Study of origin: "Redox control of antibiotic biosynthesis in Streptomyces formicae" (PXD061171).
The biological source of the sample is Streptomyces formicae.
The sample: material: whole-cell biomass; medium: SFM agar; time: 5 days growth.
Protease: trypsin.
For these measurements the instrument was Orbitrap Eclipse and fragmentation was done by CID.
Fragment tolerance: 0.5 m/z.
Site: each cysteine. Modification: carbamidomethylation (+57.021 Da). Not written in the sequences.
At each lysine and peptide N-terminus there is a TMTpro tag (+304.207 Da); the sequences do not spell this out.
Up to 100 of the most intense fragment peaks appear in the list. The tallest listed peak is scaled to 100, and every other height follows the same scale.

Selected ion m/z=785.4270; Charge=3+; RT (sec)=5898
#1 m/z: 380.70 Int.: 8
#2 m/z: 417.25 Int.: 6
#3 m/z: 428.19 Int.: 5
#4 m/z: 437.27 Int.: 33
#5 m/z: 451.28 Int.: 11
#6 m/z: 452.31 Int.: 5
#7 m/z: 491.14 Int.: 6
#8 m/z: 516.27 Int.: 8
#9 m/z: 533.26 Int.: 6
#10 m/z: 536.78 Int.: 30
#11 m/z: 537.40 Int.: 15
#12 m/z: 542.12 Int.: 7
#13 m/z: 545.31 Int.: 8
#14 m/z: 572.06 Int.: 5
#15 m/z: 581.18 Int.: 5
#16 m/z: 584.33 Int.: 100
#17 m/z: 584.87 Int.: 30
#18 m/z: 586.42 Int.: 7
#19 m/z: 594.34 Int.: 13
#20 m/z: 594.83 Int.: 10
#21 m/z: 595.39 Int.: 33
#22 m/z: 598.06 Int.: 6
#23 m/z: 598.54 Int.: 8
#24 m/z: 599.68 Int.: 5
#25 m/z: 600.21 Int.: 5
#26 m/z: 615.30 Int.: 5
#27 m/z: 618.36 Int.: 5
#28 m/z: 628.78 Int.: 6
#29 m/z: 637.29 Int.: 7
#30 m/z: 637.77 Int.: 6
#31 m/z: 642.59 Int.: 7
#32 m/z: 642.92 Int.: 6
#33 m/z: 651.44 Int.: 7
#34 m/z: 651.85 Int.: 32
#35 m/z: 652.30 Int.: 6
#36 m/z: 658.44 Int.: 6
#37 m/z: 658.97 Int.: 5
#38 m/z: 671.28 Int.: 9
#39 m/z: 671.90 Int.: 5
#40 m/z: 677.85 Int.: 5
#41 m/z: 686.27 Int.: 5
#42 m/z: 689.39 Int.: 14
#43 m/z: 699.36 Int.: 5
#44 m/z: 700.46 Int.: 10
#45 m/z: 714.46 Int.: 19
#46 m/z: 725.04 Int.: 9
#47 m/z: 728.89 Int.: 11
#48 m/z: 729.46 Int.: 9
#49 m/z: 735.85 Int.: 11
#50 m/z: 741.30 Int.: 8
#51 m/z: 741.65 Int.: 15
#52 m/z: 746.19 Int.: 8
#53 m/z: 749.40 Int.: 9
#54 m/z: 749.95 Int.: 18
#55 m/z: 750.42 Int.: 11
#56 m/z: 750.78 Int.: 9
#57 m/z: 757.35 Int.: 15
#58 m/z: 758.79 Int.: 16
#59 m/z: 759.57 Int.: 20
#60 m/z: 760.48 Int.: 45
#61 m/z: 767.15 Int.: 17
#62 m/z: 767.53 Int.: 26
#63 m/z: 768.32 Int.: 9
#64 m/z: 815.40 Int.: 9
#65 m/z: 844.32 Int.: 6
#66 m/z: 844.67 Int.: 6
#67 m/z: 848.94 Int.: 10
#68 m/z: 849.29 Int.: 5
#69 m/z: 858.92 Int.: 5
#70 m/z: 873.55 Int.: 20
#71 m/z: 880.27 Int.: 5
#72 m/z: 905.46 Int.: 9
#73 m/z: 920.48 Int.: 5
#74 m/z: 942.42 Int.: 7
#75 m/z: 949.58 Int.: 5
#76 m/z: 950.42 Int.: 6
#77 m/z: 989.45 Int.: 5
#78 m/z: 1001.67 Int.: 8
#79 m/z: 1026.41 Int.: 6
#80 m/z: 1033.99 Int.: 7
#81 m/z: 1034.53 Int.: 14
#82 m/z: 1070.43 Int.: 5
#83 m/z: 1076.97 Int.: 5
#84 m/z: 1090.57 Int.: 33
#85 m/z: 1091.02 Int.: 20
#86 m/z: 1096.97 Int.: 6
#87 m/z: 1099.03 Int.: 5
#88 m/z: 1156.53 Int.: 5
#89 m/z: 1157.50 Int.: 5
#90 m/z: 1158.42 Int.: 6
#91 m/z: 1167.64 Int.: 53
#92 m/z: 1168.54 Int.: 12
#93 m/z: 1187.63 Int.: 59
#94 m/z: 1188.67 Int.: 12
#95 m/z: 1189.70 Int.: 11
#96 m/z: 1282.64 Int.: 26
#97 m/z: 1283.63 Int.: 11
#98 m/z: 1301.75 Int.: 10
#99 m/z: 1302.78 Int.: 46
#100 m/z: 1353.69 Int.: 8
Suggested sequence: AELAALQADPPEWLQELR
Assignment confidence: very high
Chemical formula: C100[13C]7H169N25[15N]2O32 | Calculated monoisotopic mass: 2353.2603 Da | Bond coverage: 13 of 17 | Protein match: Uncharacterized protein (KY5_1369c, A0A291Q4F8) | Location: 38-55 | Organism: Streptomyces formicae | Order not shown by the fragments: A1-L3, P11-W13
Fragment matches: 417.25 y3, 437.27 b6(2+), 536.78 b8(2+), 545.31 y4, 584.33 y9(2+), 594.34 b9(2+), 618.36 b3, 642.92 b10(2+), 658.44 y5, 689.39 b4, 741.65 y12(2+), 760.48 b5, 848.94 b13(2+), 873.55 b6, 905.46 b14(2+), 1001.67 b7, 1034.53 b16(2+), 1090.57 b17(2+), 1167.64 y9, 1168.54 y9 iso1, 1187.63 b9, 1188.67 b9 iso1, 1282.64 y10, 1283.63 y10 iso1, 1353.69 y11